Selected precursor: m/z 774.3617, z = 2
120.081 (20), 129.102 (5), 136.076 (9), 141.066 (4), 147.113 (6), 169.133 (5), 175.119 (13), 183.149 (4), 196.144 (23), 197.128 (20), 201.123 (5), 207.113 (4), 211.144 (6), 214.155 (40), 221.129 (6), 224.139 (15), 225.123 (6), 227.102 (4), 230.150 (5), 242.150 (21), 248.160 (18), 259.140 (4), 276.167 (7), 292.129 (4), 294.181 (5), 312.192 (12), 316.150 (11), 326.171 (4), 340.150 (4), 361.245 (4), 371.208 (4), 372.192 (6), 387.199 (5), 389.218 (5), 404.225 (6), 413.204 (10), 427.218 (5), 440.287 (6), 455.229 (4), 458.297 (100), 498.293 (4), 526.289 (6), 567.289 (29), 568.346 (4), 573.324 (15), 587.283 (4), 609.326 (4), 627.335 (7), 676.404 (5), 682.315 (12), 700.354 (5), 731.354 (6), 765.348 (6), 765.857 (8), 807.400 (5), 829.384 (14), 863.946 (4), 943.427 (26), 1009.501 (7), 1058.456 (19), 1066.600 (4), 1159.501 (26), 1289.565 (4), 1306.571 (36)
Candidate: QLFTDNFDYQTR
Chance of being right: 0.99
PTMs: none; Elemental formula: C69H98N18O23; Calculated monoisotopic mass: 1546.7052 Da; Species: Homo sapiens; Neutral mass: 1546.709 Da; Stretches of unproven order: Q1-L2
Peak labels:
214.155	a2
1306.571	y10
567.289	y4
943.427	y7
1159.501	y9
242.150	b2
120.081	imm. F
1058.456	y8
224.139	b2-H2O
829.384	y6
175.119	y1
682.315	y5
136.076	imm. Y
276.167	y2
225.123	b2-NH3
372.192	b3-NH3
404.225	y3
765.348	precursor-H2O(2+)
389.218	b3
387.199	y3-NH3
259.140	y2-NH3
587.283	b5-H2O
371.208	b3-H2O
292.129	YQ internal

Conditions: Origin (species): Homo sapiens. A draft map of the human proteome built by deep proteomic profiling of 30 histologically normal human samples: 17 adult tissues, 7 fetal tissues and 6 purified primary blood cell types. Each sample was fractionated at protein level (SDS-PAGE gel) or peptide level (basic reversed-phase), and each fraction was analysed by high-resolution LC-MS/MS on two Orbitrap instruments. The fragments were produced by HCD.